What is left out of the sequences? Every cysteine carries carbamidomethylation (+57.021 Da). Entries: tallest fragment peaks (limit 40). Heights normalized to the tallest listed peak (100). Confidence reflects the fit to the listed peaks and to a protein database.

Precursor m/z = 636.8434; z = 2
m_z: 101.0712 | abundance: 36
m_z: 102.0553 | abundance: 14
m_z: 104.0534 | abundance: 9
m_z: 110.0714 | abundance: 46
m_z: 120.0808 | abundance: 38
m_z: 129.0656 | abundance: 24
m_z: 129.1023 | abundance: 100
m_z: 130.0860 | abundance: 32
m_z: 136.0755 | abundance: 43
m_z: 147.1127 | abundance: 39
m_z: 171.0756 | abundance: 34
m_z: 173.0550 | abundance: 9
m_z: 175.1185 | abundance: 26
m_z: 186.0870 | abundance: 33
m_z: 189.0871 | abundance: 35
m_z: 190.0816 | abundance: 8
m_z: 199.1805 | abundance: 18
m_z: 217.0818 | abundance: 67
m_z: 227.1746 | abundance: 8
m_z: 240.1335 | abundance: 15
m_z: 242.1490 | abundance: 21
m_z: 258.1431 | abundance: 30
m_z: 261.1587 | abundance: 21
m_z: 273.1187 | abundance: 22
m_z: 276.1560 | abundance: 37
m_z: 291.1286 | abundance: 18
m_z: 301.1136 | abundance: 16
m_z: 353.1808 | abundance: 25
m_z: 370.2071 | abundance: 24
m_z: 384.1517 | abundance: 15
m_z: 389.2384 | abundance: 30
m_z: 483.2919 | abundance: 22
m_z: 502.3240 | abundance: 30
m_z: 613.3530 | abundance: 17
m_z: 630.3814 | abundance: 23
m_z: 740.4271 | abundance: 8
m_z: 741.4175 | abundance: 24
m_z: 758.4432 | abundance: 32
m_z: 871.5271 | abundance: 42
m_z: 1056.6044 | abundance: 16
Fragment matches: 147.1127 y1 +K | 276.1560 y2 +E | 389.2384 y3 +I | 502.3240 y4 +L | 630.3814 y5 +Q | 758.4432 y6 +Q | 871.5271 y7 +L | 1056.6044 y9 +GQ | 217.0818 b2 +TD | 129.1023 y1-18 | 130.0860 y1-17 | 258.1431 y2-18 | 613.3530 y5-17 | 740.4271 y6-18 | 741.4175 y6-17 | 384.1517 b4-18 | 189.0871 a2 | 173.0550 DG internal | 186.0870 GQ internal | 199.1805 LI-28 internal | 227.1746 LI internal | 242.1490 QL internal | 301.1136 DGQ internal | 370.2071 QLQ internal | 483.2919 LQQL internal | 101.0712 immonium Q | 102.0553 immonium E
Leading candidate: TDGQLQQLIEK
Chance of being right: 50%
Not ruled out: TDGQLQQLLEK (prob. 50%)
Leucine and isoleucine cannot be told apart here.
Neutral mass: 1271.672 Da

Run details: The sample derives from Dreissena polymorpha. Proteins were digested with trypsin. Acquired on Q Exactive HF.